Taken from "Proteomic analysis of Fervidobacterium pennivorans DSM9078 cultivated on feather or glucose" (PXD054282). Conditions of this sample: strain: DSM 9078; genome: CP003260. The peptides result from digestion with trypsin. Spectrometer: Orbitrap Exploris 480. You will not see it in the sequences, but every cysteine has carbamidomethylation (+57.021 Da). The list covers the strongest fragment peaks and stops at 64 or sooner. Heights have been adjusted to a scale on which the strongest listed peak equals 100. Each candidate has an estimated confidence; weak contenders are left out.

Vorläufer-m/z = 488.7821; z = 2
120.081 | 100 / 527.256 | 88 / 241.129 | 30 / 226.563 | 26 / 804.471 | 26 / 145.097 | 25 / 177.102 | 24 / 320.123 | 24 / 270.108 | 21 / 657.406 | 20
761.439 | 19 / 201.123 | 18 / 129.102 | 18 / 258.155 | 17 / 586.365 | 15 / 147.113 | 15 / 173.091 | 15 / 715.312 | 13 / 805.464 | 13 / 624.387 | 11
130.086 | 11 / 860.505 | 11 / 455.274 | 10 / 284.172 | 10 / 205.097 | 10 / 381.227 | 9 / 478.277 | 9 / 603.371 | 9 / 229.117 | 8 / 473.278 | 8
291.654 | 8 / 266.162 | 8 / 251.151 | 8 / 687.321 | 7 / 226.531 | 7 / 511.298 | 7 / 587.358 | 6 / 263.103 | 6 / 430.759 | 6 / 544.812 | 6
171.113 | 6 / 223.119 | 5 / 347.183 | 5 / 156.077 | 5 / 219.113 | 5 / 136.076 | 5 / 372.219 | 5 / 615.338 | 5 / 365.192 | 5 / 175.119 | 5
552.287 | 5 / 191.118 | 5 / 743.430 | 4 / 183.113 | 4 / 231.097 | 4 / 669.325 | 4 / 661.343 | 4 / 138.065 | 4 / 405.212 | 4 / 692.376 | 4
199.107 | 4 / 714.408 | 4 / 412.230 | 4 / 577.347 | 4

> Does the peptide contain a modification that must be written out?
The answer is no.

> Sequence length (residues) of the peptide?
Residues: 9.

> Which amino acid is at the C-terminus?
The residue is arginine (R).

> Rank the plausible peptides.
TAFALNLAR
Confidence: confident, 99%

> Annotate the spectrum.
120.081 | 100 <imm(F)> / 527.256 | 88 <n/a> / 241.129 | 30 <n/a> / 226.563 | 26 <n/a> / 804.471 | 26 <y7> / 145.097 | 25 <a2> / 177.102 | 24 <n/a> / 320.123 | 24 <n/a> / 270.108 | 21 <n/a> / 657.406 | 20 <y6>
761.439 | 19 <n/a> / 201.123 | 18 <n/a> / 129.102 | 18 <n/a> / 258.155 | 17 <n/a> / 586.365 | 15 <y5> / 147.113 | 15 <n/a> / 173.091 | 15 <b2> / 715.312 | 13 <n/a> / 805.464 | 13 <n/a> / 624.387 | 11 <n/a>
130.086 | 11 <n/a> / 860.505 | 11 <n/a> / 455.274 | 10 <y4-H2O> / 284.172 | 10 <n/a> / 205.097 | 10 <n/a> / 381.227 | 9 <n/a> / 478.277 | 9 <n/a> / 603.371 | 9 <n/a> / 229.117 | 8 <n/a> / 473.278 | 8 <y4>
291.654 | 8 <n/a> / 266.162 | 8 <n/a> / 251.151 | 8 <n/a> / 687.321 | 7 <n/a> / 226.531 | 7 <n/a> / 511.298 | 7 <n/a> / 587.358 | 6 <n/a> / 263.103 | 6 <n/a> / 430.759 | 6 <n/a> / 544.812 | 6 <n/a>
171.113 | 6 <n/a> / 223.119 | 5 <n/a> / 347.183 | 5 <n/a> / 156.077 | 5 <n/a> / 219.113 | 5 <n/a> / 136.076 | 5 <n/a> / 372.219 | 5 <n/a> / 615.338 | 5 <n/a> / 365.192 | 5 <n/a> / 175.119 | 5 <y1>
552.287 | 5 <n/a> / 191.118 | 5 <n/a> / 743.430 | 4 <n/a> / 183.113 | 4 <n/a> / 231.097 | 4 <n/a> / 669.325 | 4 <n/a> / 661.343 | 4 <n/a> / 138.065 | 4 <n/a> / 405.212 | 4 <n/a> / 692.376 | 4 <n/a>
199.107 | 4 <n/a> / 714.408 | 4 <n/a> / 412.230 | 4 <n/a> / 577.347 | 4 <n/a>

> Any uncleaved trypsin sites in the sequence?
None.

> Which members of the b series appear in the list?
b2.